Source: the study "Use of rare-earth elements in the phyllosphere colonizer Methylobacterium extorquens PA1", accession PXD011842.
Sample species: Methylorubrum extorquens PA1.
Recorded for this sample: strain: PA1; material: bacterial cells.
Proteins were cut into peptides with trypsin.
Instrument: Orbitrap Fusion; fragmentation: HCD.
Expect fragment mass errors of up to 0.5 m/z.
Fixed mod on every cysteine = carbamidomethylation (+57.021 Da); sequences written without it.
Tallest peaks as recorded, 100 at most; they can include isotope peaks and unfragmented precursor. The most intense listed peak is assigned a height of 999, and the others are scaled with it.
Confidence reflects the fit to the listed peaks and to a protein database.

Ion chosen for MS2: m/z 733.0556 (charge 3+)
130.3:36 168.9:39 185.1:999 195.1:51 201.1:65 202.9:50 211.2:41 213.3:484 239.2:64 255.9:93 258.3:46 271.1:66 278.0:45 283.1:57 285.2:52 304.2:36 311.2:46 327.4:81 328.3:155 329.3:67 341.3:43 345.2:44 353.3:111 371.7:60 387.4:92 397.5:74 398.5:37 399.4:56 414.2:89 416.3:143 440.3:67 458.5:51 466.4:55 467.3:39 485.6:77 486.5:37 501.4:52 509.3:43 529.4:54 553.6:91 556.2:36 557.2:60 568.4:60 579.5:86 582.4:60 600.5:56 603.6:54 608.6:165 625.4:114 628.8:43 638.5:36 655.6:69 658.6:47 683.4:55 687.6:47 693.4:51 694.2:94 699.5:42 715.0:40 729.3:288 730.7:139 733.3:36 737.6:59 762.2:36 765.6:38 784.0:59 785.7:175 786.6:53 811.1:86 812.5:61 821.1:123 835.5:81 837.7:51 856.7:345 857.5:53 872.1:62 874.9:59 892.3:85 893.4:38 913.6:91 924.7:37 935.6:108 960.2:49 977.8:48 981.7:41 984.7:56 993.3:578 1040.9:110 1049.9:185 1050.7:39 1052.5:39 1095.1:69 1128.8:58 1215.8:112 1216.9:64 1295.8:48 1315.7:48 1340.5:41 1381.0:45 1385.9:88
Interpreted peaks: 466.4 (y3 +YRK), 579.5 (y4 +I), 765.6 (y6 +AD), 1128.8 (y9 +ESF), 1215.8 (y10 +S), 608.6 (y10(2+)), 1385.9 (y12 +AV), 693.4 (y12(2+)), 729.3 (y13(2+) +A), 785.7 (y14(2+) +I), 821.1 (y15(2+) +A), 856.7 (y16(2+) +A), 892.3 (y17(2+) +A), 935.6 (y18(2+) +S), 993.3 (y19(2+) +D), 1049.9 (y20(2+) +L), 213.3 (b2 +VL), 328.3 (b3 +D), 981.7 (y8-H2O), 1040.9 (y20-H2O(2+)), 185.1 (a2), 1216.9 (y10+i)
Candidate peptides: {"VLDSAAAIAAVSESFADIYRK": "99%"}
Formula: C98H157N25O32; Precursor mass error: +1.1 ppm; Explained intensity: 49%; Backbone bonds with an ion: 14 of 20; Order not shown by the fragments: A10-V11, E13-F15, A16-D17, Y19-K21